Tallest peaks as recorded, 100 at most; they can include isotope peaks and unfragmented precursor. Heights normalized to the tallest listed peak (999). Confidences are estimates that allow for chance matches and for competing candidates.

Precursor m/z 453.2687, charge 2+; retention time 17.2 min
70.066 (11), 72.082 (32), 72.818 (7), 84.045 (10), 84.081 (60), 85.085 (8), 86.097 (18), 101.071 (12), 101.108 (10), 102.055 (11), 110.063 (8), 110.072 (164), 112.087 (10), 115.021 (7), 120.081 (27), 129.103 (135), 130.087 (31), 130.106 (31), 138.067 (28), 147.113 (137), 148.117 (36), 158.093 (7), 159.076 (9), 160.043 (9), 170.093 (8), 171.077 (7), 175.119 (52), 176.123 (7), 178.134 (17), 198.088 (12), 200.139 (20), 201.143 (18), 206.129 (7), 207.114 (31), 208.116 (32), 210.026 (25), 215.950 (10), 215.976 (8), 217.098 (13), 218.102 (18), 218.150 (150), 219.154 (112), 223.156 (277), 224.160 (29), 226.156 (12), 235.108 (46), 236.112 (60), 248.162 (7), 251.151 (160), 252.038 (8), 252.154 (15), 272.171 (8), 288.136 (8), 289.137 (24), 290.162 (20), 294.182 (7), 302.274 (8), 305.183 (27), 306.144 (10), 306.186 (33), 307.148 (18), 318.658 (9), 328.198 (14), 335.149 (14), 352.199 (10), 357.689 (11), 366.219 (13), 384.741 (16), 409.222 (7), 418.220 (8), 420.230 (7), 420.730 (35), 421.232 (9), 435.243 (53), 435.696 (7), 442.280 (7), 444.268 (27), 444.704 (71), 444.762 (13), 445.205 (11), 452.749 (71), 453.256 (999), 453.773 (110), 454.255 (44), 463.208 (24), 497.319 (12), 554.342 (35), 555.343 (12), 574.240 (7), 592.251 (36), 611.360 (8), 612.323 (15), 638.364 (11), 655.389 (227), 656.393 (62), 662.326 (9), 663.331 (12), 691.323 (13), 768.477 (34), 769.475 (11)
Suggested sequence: HITGPKPR
Certainty: 0.99
Modifications: none | Bonds covered: 6 of 7 | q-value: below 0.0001 | Protein: 50S ribosomal protein L35 (Esi_0208_0001, D7FQT0) | Location: 41-48 | Taxon: Ectocarpus siliculosus | Observed mass: 904.523 Da | Order not shown by the fragments: P5-K6
Marked peaks: y1 175.119 | y2 272.171 | y4 497.319 | y5 554.342 | y6 655.389 | y6++ 328.198 | y7 768.477 | y7++ 384.741 | b2 251.151 | b3 352.199 | b4 409.222 | y1-NH3 158.093 | y6-NH3 638.364 | a2 223.156 | precursor-H2O++ 444.268 | int(TG) 159.076 | int(PK) 226.156 | imm P 70.066 | imm K-NH3 84.081 | imm L/I 86.097 | imm K 101.108 | imm H 110.072 | imm R-NH3 112.087 | imm K-NH3 isotope 85.085 | y1 isotope 176.123 | a2 isotope 224.160 | b2 isotope 252.154 | y5 isotope 555.343 | y6 isotope 656.393 | y7 isotope 769.475

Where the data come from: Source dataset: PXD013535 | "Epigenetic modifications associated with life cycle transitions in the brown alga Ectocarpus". Sample: Ectocarpus siliculosus. Digestion of the proteins employed trypsin. Spectra were recorded on Q Exactive HF-X using HCD fragmentation.